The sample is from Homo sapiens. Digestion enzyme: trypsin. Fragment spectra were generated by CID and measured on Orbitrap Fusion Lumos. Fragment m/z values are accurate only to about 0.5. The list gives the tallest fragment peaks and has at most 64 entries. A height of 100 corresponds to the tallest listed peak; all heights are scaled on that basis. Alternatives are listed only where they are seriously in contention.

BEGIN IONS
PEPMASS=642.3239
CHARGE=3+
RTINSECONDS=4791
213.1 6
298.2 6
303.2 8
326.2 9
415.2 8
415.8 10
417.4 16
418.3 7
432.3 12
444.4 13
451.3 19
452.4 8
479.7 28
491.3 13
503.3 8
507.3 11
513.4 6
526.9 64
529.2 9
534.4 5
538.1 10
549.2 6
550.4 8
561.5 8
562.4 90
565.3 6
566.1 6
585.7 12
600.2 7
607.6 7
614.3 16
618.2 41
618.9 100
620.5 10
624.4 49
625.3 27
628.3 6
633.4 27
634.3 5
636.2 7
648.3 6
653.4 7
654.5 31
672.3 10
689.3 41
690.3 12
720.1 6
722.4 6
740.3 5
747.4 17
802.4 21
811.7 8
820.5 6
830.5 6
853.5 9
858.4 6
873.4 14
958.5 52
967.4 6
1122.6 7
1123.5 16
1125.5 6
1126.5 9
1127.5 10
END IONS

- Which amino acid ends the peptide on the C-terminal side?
  R, arginine.

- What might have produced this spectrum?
  (tmtpro)-QC(mmts)ASLQAAIADAEQR, probability 0.99

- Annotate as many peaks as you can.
  618.9 = b9++, 562.4 = b8++, 526.9 = b7++, 618.2 = y5, 689.3 = y6, 654.5 = b10++, 802.4 = y7, 1123.5 = b8, 873.4 = y8, 491.3 = b6++, 432.3 = y3, 690.3 = y6 isotope, 672.3 = y13++ or y6-NH3, 853.5 = b5, 415.2 = y3-NH3, 503.3 = y4, 303.2 = y2, 653.4 = b3, 600.2 = y5-H2O, 722.4 = b4-H2O, 740.3 = b4

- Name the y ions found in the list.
  y2, y3, y4, y5, y6, y7 and y8.

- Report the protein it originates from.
  Keratin, type II cytoskeletal 6C (KRT6C, P48668), residues 401 to 415.

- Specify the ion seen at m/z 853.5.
  The peak at m/z 853.5 is the ion b5, which here means the first 5 residues (QCASL), charge 1+.